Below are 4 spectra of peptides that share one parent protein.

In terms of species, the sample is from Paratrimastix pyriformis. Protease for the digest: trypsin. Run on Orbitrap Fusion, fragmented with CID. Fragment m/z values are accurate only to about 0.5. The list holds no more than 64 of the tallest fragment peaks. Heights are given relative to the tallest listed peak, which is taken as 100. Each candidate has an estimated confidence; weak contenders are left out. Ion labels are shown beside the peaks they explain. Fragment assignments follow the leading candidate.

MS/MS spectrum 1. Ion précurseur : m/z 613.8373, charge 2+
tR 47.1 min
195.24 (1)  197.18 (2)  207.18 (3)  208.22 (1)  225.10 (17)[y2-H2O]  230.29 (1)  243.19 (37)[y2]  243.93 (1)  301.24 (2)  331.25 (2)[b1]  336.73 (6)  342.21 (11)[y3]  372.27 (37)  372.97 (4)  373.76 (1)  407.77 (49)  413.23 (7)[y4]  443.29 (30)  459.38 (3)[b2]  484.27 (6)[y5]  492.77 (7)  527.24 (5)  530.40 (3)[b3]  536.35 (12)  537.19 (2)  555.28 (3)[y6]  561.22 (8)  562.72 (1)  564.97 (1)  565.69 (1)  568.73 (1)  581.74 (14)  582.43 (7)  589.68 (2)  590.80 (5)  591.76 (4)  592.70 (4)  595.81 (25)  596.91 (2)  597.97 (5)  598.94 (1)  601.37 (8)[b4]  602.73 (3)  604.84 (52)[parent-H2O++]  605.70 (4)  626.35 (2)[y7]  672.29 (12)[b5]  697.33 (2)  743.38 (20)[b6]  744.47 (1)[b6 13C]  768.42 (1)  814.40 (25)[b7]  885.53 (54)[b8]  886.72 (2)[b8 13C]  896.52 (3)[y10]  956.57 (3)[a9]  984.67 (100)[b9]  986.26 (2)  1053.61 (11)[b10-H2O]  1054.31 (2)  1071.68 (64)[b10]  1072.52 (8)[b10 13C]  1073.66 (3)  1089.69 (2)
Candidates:
1) [+229.1629]-TQAAAAAAVSH [0.99]

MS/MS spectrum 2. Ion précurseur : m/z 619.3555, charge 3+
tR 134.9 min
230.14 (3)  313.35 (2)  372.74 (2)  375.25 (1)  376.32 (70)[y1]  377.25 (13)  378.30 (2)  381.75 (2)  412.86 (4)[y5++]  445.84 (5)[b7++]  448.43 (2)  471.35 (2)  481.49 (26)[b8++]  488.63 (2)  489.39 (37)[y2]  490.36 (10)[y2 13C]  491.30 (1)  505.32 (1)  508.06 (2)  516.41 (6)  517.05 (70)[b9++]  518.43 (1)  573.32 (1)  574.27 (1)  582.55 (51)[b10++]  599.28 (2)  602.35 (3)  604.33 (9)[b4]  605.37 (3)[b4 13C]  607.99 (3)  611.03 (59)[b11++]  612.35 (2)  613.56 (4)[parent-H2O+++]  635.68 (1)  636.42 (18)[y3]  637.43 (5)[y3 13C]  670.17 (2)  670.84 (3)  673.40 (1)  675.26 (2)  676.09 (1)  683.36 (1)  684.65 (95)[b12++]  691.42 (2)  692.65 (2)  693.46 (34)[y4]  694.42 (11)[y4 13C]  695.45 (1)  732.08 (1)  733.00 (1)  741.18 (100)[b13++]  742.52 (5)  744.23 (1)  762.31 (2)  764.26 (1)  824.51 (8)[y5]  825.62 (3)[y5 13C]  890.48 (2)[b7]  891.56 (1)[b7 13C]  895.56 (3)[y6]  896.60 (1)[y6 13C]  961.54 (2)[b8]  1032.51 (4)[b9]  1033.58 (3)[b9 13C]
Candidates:
1) [+229.1629]-FAGVSAQAAMGFLK[+229.1629] [0.99]

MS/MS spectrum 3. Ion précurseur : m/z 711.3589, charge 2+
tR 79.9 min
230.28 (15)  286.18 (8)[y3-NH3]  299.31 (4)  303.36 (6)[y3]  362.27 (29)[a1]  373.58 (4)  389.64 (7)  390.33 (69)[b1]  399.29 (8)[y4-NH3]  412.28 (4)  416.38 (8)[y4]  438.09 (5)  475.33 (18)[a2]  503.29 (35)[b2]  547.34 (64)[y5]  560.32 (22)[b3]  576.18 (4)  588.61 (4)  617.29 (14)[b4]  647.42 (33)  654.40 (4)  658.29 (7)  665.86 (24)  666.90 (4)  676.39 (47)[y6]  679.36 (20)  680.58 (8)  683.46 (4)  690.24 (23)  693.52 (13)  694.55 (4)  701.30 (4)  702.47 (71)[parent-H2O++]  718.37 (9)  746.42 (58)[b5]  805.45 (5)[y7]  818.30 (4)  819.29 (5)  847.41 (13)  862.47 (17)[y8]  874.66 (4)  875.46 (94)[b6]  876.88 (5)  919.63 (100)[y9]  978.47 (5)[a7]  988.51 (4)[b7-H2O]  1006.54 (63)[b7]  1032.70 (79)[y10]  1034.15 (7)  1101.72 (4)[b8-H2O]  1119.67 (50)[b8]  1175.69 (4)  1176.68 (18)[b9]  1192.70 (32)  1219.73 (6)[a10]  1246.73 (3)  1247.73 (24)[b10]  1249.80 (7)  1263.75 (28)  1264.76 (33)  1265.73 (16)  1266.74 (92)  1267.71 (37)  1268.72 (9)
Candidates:
1) [+229.1629]-C[+57.0215]IGGEEMLGAR [0.99]

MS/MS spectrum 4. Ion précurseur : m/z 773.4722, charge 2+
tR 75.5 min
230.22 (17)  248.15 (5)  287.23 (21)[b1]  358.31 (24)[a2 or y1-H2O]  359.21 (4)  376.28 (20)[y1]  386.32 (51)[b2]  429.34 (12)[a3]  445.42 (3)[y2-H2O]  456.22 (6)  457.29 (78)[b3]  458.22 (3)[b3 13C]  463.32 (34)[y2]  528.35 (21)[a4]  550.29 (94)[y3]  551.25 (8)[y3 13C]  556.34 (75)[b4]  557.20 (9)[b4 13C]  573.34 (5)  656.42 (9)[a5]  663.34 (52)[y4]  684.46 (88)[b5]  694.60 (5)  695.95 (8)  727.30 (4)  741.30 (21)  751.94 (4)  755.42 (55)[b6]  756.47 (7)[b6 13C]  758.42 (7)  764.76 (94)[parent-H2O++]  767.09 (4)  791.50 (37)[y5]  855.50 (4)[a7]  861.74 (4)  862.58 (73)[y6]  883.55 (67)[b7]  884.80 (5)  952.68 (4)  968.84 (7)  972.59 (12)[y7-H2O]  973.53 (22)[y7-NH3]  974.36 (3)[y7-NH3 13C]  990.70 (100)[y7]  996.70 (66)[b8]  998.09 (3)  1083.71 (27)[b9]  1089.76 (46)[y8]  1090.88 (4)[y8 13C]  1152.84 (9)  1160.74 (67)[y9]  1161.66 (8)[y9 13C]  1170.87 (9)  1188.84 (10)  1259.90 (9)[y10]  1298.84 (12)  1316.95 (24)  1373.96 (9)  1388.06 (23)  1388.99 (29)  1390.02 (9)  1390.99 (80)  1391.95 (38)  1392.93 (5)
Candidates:
1) [+229.1629]-GVAVQAQISSK[+229.1629] [0.99]

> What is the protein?
Acetyl-CoA synthetase (PAPYR_6378, A0ABQ8UIG0).

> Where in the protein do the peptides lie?
TQAAAAAAVSH (247-257), CIGGEEMLGAR (414-424), GVAVQAQISSK (583-593), FAGVSAQAAMGFLK (757-770).

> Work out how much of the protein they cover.
That is 47 of 901 residues, so 5%.